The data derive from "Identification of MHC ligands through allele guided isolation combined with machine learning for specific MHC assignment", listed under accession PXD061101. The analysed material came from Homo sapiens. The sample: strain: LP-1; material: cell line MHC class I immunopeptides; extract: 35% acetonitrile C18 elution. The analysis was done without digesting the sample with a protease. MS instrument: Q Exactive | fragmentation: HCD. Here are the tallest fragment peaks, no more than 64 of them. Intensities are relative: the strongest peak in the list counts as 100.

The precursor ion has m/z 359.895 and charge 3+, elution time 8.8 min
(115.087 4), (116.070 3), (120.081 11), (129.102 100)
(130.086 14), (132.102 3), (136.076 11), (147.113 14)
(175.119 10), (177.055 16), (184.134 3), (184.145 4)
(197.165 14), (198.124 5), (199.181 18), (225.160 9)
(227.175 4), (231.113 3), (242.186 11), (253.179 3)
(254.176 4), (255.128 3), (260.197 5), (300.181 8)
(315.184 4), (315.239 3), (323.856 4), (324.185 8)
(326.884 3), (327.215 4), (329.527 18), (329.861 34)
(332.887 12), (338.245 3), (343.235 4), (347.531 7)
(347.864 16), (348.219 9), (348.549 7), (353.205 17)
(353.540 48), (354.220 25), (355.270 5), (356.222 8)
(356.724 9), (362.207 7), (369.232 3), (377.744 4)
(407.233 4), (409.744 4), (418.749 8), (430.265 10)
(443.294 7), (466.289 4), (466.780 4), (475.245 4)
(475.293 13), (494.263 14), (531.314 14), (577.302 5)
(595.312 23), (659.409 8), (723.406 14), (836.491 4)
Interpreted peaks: 147.113 y1 +K | 260.197 y2 +L | 407.233 y3 +M[+15.9949] | 494.263 y4 +S | 595.312 y5 +T | 723.406 y6 +K | 362.207 y6++ | 836.491 y7 +L | 418.749 y7++ | 475.293 y8++ +L | 242.186 b2 +KL | 355.270 b3 +L | 409.744 b7++ | 466.289 b8++ +L | 129.102 y1-H2O | 130.086 y1-NH3 | 343.235 y3-CH4SO | 430.265 y4-CH4SO | 531.314 y5-CH4SO | 577.302 y5-H2O | 659.409 y6-CH4SO | 353.205 y6-H2O++ | 443.294 y8-CH4SO++ | 466.780 y8-NH3++ | 225.160 b2-NH3 | 338.245 b3-NH3 | 354.220 p-NH3+++
Call: KLLKTSM[+15.9949]LK
Confidence: near certain
Formula: C48H92N12O13S | Intensity explained: 51% | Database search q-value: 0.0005 | Stretches of unproven order: none